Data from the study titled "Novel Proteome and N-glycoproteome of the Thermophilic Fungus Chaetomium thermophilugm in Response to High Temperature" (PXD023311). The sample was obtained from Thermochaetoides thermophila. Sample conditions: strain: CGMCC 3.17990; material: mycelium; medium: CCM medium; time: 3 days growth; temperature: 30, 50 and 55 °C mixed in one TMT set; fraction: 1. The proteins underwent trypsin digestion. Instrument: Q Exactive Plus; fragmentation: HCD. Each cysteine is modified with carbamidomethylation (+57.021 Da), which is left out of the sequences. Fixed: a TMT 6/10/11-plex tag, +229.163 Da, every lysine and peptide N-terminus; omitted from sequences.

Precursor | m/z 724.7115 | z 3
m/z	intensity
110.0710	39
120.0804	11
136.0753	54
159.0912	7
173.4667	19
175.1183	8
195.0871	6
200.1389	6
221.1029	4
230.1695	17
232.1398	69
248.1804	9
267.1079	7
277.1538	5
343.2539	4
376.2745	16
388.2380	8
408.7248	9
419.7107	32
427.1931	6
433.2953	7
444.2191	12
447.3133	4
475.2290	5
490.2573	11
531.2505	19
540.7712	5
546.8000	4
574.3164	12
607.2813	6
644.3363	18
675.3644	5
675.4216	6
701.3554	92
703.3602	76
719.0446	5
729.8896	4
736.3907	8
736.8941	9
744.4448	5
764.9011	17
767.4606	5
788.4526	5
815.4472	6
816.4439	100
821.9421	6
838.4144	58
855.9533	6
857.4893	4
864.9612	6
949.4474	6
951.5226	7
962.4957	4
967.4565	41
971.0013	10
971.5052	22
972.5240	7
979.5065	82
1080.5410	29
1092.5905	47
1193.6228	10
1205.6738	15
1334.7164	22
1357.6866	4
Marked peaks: 175.1183: y1, 232.1398: y2, 444.2191: y4, 531.2505: y5, 644.3363: y6, 701.3554: y7, 838.4144: y8, 419.7107: y8^2, 967.4565: y9, 1080.5410: y10, 540.7712: y10^2, 1193.6228: y11, 388.2380: b2, 574.3164: b3, 703.3602: b4, 816.4439: b5, 979.5065: b6, 1092.5905: b7, 1205.6738: b8, 1334.7164: b9, 736.3907: b10^2, 764.9011: b11^2, 864.9612: b13^2, 971.0013: b15^2, 427.1931: y4-17, 949.4474: y9-18, 475.2290: y9-18^2, 855.9533: b13-18^2, 675.3644: a4, 788.4526: a5, 195.0871: internal HG, 267.1079: internal EH, 277.1538: internal LY, 110.0710: imm(H), 136.0753: imm(Y), 159.0912: imm(W), 230.1695: tag ion, 736.8941: b10^2 isotope, 971.5052: b15^2 isotope
ID: SAWELYLLEHGLSPDGR
Probability: 0.99
Close rivals: nothing close
Chemical formula: C96[13C]4H151N24[15N]O29
Share of listed intensity explained: 85%
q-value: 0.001
From protein: Tubulin alpha chain (CTHT_0073290, G0SHT4)
Location: 20-36
Taxon: Chaetomium thermophilum